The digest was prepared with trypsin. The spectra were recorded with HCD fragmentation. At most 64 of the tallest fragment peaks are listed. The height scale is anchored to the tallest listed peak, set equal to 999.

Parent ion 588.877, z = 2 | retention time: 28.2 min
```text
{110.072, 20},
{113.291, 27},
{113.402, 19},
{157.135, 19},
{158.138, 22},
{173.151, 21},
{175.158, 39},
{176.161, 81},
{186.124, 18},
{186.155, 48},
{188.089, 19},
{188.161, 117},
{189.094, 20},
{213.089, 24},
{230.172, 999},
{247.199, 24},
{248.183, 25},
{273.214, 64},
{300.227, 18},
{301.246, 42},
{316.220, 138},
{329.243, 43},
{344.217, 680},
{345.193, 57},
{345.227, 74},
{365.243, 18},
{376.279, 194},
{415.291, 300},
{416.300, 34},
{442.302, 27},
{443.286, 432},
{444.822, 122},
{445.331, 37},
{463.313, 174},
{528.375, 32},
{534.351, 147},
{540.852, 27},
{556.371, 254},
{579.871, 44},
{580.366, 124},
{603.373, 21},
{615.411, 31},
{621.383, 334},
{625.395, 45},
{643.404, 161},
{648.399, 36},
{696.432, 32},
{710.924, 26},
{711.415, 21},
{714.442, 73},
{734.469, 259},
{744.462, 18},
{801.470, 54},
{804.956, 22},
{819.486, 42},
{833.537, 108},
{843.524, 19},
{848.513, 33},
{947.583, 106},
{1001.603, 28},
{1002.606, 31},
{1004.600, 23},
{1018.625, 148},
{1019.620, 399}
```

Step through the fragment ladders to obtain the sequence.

The precursor is at m/z 588.877, its charge is 2+, and its neutral mass is 1175.739 Da.

y series | from C-terminus | start H2O + H+ (19.018):
y1 376.279: +357.261 = K(+229.16)
y2 463.313: +87.034 = S
y3 534.351: +71.038 = A
y4 621.383: +87.032 = S
y5 734.469: +113.086 = L/I
y6 833.537: +99.068 = V
Step from the last y ion to MH+: 343.21 = N with the terminal +229.16

b series, read from the N-terminus, starting from a proton (1.007):
b1 344.217: +343.210 = N with the terminal +229.16
b2 443.286: +99.069 = V
b3 556.371: +113.085 = L/I
b4 643.404: +87.033 = S
b5 714.442: +71.038 = A
b6 801.470: +87.028 = S
MH+ less water exceeds the last b ion by 357.27, corresponding to K(+229.16)

The spectrum is assigned to [TMT6plex]-NVLSASK[TMT6plex], calculated mass 1175.728 Da. Note that the steps do not separate L from I.

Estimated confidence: firm, 99%
Annotation:
* 376.279 = y1+
* 463.313 = y2+
* 534.351 = y3+
* 621.383 = y4+
* 734.469 = y5+
* 833.537 = y6+
* 344.217 = b1+
* 443.286 = b2+
* 556.371 = b3+
* 643.404 = b4+
* 714.442 = b5+
* 801.470 = b6+
* 603.373 = y4-H2O+
* 625.395 = b4-H2O+
* 696.432 = b5-H2O+
* 316.220 = a1+
* 415.291 = a2+
* 528.375 = a3+
* 615.411 = a4+
* 579.871 = precursor-H2O++
* 580.366 = precursor-NH3++
* 230.172 = tag ion